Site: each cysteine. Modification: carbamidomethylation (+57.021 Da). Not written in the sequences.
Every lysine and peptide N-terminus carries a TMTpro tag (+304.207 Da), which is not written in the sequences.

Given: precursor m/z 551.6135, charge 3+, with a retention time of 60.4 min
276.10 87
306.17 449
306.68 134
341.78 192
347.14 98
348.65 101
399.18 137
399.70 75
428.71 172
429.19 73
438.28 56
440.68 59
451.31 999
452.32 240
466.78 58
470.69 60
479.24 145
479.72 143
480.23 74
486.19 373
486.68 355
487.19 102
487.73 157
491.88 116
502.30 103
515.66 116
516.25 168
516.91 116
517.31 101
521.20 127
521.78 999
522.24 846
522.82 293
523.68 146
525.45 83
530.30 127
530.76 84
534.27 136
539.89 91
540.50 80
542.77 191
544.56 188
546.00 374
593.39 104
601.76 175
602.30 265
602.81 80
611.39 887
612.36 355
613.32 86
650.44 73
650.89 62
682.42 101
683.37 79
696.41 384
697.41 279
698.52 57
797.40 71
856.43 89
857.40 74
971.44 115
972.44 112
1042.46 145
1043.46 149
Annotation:
mz,ion
451.31,y1
611.39,y2
306.17,y2(2+)
682.42,y3
341.78,y3(2+)
797.40,y4
399.18,y4(2+)
479.24,y5(2+)
696.41,b3
856.43,b4
428.71,b4(2+)
971.44,b5
486.19,b5(2+)
1042.46,b6
521.78,b6(2+)
601.76,b7(2+)
546.00,precursor-H2O(3+)
452.32,y1 M+1
612.36,y2 M+1
Peptide call: DYLCDACK (prob. 0.99)
Mods: only the fixed ones
Chemical formula: C58[13C]14H115N13[15N]4O22S2
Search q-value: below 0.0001
Species: Streptomyces formicae

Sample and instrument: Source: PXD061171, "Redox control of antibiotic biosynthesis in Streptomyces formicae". Taxon: Streptomyces formicae. Proteins were cut into peptides with trypsin. These are CID spectra acquired on Orbitrap Eclipse. Fragment tolerance: 0.5 m/z.